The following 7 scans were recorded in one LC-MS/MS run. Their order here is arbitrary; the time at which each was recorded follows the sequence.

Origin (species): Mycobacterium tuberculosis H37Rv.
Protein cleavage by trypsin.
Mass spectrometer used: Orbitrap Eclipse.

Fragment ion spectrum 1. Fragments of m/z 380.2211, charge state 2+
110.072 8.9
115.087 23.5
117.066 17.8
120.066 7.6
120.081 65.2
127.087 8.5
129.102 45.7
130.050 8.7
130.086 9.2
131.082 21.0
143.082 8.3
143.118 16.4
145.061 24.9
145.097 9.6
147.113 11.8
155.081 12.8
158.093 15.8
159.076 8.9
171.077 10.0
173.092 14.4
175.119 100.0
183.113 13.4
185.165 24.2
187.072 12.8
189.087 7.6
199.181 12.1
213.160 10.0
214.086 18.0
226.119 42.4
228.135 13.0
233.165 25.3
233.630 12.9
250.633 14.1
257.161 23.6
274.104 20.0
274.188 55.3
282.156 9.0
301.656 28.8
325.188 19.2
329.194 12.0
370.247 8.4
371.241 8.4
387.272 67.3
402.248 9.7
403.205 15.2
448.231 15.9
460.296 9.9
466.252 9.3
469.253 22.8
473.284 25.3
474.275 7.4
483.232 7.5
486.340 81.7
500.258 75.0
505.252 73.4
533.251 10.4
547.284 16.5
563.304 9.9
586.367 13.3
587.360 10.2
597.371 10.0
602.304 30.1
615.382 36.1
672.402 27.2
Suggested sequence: SGEVIVR (confidence 99%)
Interpreted peaks: a2 = 117.066, b2 = 145.061, y1-NH3 = 158.093, y1 = 175.119, y2-NH3 = 257.161, b3 = 274.104, y2 = 274.188, y3-NH3 = 370.247, y3 = 387.272, y4 = 486.340, y5-H2O = 597.371, y5 = 615.382, y6 = 672.402
Recorded at 33.0 min

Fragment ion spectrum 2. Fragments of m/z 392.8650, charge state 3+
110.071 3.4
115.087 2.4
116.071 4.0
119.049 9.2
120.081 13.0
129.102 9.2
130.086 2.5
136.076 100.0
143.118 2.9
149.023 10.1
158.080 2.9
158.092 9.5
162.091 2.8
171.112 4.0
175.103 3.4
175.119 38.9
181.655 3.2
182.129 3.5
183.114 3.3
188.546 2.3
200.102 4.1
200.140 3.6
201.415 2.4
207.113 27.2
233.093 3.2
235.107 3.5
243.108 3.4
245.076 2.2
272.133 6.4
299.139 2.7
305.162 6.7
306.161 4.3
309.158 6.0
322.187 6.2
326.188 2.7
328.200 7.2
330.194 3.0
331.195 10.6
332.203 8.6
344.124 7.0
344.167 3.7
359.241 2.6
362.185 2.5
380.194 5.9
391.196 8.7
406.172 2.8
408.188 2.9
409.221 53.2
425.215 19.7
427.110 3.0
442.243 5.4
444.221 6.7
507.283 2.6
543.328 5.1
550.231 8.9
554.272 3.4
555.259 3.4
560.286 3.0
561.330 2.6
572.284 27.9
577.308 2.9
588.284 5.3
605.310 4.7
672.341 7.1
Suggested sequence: KAQNYYSFR (confidence 99%)
Interpreted peaks: F immonium = 120.081, Y immonium = 136.076, y1-NH3 = 158.092, y1 = 175.119, b2-H2O = 182.129, b2-NH3 = 183.114, internal AQ = 200.102, b2 = 200.140, internal SF-CO = 207.113, internal SF = 235.107, internal QN = 243.108, y2-NH3 = 305.162, y2 = 322.187, b3 = 328.200, internal QNY = 406.172, y3 = 409.221, b4-NH3 = 425.215, b4 = 442.243, y4-H2O = 554.272, y4-NH3 = 555.259, y4 = 572.284, a5 = 577.308, b5-NH3 = 588.284, b5 = 605.310
Recorded at 45.2 min

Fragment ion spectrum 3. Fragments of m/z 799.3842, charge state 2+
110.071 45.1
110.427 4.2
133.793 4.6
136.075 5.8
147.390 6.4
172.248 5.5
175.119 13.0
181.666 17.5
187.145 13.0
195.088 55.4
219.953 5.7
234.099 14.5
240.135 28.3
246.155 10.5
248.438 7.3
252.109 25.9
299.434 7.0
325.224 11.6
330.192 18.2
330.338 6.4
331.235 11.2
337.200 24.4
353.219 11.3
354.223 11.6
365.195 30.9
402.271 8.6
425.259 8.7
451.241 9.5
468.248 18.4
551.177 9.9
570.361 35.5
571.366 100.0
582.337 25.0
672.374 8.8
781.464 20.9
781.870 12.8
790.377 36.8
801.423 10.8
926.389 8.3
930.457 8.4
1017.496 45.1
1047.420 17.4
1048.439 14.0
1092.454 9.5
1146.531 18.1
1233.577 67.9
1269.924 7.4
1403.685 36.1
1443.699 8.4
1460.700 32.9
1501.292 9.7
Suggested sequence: HGGISESEEQQQLR (confidence 99%)
Interpreted peaks: H immonium = 110.071, y1 = 175.119, b2 = 195.088, b3-H2O = 234.099, b3 = 252.109, a4 = 337.200, b4 = 365.195, y5 = 672.374, prec-H2O^2 = 790.377, y6 = 801.423, b9 = 926.389, y7 = 930.457, y8 = 1017.496, y9 = 1146.531, y10 = 1233.577, y12 = 1403.685, y13-NH3 = 1443.699, y13 = 1460.700
Recorded at 37.0 min

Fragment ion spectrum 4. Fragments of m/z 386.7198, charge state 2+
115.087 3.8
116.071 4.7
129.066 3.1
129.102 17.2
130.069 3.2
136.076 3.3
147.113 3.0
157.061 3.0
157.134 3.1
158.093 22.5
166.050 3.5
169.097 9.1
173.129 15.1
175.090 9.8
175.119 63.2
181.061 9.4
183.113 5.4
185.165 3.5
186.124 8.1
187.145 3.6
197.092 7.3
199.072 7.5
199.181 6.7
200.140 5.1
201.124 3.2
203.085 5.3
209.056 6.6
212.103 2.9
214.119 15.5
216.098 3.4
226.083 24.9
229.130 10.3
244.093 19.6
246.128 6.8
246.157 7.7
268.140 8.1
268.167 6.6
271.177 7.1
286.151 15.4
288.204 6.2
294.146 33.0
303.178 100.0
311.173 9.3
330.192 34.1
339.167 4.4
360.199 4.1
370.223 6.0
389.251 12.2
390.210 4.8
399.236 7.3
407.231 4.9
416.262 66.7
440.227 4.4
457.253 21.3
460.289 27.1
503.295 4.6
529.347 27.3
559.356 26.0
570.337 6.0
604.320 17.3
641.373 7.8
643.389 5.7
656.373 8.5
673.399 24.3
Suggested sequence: ENLLGAR (confidence 90%) or ENILGAR (confidence 10%)
Leucine and isoleucine cannot be told apart here.
Interpreted peaks for the first candidate: internal GA = 129.066, y1-NH3 = 158.093, y1 = 175.119, a2 = 216.098, b2-H2O = 226.083, y2-NH3 = 229.130, b2 = 244.093, y2 = 246.157, y3-NH3 = 286.151, y3 = 303.178, b3-H2O = 339.167, y4-NH3 = 399.236, y4 = 416.262, y5 = 529.347, y6 = 643.389
Recorded at 44.8 min

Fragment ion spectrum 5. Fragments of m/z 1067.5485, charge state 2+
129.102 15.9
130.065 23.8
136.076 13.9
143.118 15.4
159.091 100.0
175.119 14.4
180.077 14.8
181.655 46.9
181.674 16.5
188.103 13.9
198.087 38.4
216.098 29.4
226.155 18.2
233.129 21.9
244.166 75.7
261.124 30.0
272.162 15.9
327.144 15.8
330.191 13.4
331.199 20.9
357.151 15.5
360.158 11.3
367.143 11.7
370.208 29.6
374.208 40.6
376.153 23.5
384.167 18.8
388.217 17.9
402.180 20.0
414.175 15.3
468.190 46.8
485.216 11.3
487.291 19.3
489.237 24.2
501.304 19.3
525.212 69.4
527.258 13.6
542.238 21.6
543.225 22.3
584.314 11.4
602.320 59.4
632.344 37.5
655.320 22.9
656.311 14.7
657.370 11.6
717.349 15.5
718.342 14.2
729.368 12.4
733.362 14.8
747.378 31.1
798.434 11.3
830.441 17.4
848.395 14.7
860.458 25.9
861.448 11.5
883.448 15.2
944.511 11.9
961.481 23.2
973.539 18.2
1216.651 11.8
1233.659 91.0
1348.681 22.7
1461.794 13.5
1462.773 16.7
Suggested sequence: QSWTGILDPYLLDMIGSPK (confidence 99%)
Interpreted peaks: y1-H2O = 129.102, Y immonium = 136.076, W immonium = 159.091, a2 = 188.103, b2-H2O = 198.087, b2 = 216.098, y2-H2O = 226.155, internal PY-CO = 233.129, y2 = 244.166, internal PY = 261.124, internal TGI = 272.162, y3 = 331.199, internal LDM = 360.158, y4-H2O = 370.208, internal PYL = 374.208, internal DPY = 376.153, b3-H2O = 384.167, y4 = 388.217, b3 = 402.180, b4-H2O = 485.216, internal PYLL = 487.291, internal LDPY = 489.237, y5 = 501.304, b5-H2O = 542.238, b5-NH3 = 543.225, internal PYLLD = 602.320, y6 = 632.344, b6-H2O = 655.320, b6-NH3 = 656.311, y7-H2O = 729.368, internal PYLLDM = 733.362, y7 = 747.378, y8 = 860.458, y9 = 973.539, y11 = 1233.659, y12 = 1348.681
Recorded at 122.2 min

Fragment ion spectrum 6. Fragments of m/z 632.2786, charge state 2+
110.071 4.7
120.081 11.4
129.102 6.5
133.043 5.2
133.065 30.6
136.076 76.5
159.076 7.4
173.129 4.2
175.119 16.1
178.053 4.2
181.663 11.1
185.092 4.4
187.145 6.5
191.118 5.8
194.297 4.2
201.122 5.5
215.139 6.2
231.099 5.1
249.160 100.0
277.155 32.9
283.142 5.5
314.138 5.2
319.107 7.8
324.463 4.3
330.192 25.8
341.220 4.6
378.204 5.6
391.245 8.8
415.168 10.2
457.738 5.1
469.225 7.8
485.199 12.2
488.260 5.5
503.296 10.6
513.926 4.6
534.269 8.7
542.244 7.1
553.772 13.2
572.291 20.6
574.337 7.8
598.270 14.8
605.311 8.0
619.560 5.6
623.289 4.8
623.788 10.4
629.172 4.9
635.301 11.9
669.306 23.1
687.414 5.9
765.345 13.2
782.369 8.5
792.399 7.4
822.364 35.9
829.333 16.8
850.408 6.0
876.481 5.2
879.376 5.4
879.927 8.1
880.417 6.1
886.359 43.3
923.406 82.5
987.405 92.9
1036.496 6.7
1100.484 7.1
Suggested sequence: YLTGC[Carbamidomethyl]AEM[Oxidation]FR (confidence 99%)
Interpreted peaks: F immonium = 120.081, C(cam) immonium = 133.043, Y immonium = 136.076, internal TG = 159.076, y1 = 175.119, internal LT-CO = 187.145, internal LT = 215.139, a2 = 249.160, b2 = 277.155, internal TGC[Carbamidomethyl] = 319.107, b3 = 378.204, y6^2 = 415.168, y3 = 469.225, y8-H2O^2 = 485.199, y4-CH4SO = 534.269, y9-NH3^2 = 542.244, y4 = 598.270, y5 = 669.306, y7-CH4SO = 822.364, y6 = 829.333, y7 = 886.359, y8-CH4SO = 923.406, y8 = 987.405, y9-CH4SO = 1036.496, y9 = 1100.484
Recorded at 58.4 min

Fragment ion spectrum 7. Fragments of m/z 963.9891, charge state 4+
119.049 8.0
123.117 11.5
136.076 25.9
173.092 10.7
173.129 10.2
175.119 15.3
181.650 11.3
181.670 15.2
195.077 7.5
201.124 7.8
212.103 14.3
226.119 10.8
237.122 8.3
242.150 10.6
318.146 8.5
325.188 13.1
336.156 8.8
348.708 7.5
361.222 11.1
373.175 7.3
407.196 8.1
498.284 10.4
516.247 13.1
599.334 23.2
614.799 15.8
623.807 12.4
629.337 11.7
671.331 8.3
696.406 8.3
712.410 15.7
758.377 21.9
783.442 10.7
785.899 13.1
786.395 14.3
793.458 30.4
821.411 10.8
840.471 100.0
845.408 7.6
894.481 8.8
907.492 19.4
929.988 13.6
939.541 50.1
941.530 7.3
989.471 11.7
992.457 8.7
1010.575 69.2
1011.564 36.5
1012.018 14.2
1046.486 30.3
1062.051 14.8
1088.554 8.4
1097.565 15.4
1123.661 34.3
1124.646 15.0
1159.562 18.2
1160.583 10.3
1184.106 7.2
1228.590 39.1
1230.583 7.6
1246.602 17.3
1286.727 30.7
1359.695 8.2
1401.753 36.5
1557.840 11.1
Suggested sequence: APTVM[Oxidation]LESSGGLSLQTAATYAETGVDYLAVGALTHSVR (confidence 98%)
Interpreted peaks: Y immonium = 136.076, internal TA = 173.092, internal TV-CO = 173.129, y1 = 175.119, internal TV = 201.124, a3 = 242.150, internal ATY-H2O = 318.146, internal ATY = 336.156, y3 = 361.222, internal TGVD = 373.175, internal AATY = 407.196, y4 = 498.284, b5 = 516.247, y5 = 599.334, b6 = 629.337, y6 = 712.410, b7 = 758.377, y7 = 783.442, y8 = 840.471, b8 = 845.408, y17^2 = 894.481, y18^2 = 929.988, y9 = 939.541, b10 = 989.471, y10 = 1010.575, b11 = 1046.486, y20^2 = 1062.051, y21-H2O^2 = 1088.554, y21^2 = 1097.565, y11 = 1123.661, b12 = 1159.562, b13-H2O = 1228.590, b13 = 1246.602, y12 = 1286.727, b14 = 1359.695, y13 = 1401.753, y15 = 1557.840
Recorded at 124.0 min